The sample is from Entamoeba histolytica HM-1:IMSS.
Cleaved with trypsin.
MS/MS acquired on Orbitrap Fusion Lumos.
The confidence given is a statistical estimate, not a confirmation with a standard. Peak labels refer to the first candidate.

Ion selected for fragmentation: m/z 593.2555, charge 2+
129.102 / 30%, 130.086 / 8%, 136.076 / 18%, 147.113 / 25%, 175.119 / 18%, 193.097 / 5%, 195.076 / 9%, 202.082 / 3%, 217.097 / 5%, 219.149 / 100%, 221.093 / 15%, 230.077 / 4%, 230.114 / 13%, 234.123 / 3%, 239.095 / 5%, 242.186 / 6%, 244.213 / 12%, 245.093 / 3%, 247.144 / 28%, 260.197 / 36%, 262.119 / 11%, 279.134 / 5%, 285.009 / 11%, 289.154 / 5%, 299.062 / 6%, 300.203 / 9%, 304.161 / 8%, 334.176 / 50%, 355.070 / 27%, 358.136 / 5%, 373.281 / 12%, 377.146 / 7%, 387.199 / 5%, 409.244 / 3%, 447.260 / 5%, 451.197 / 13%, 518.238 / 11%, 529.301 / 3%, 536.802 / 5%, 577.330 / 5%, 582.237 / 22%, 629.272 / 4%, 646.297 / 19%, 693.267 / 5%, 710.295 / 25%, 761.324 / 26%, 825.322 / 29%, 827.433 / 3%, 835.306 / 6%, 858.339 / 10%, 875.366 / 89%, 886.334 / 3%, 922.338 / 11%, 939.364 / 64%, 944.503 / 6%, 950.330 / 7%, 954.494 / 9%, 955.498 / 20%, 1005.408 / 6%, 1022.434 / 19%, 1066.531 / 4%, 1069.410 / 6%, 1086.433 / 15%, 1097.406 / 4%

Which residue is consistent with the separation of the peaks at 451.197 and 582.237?
That is a gap of 131.040, so it matches methionine (M) (residue mass 131.040).

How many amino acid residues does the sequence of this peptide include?
The peptide has 9 residues.

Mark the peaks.
175.119 [y1], 219.149 [a2], 247.144 [b2], 304.161 [y2], 358.136 [int NDQ], 377.146 [int FND], 387.199 [y3-CH4SO], 451.197 [y3], 518.238 [y4-CH4SO], 582.237 [y4], 646.297 [y5-CH4SO], 693.267 [y5-NH3], 710.295 [y5], 761.324 [y6-CH4SO], 825.322 [y6], 875.366 [y7-CH4SO], 922.338 [y7-NH3], 939.364 [y7], 1022.434 [y8-CH4SO], 1069.410 [y8-NH3], 1086.433 [y8]

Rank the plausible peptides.
VFNDQMM(+15.99)ER - probable

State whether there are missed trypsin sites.
Count: 0.

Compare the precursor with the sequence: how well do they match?
That is an error of +0.9 ppm, since the calculated m/z is 593.2550.

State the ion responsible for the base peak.
m/z 219.149, ion a2, the first 2 residues (VF), charge 1+, minus CO.

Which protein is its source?
Type A flavoprotein, putative (EHI_096710, B1N2F9), residues 179 to 187.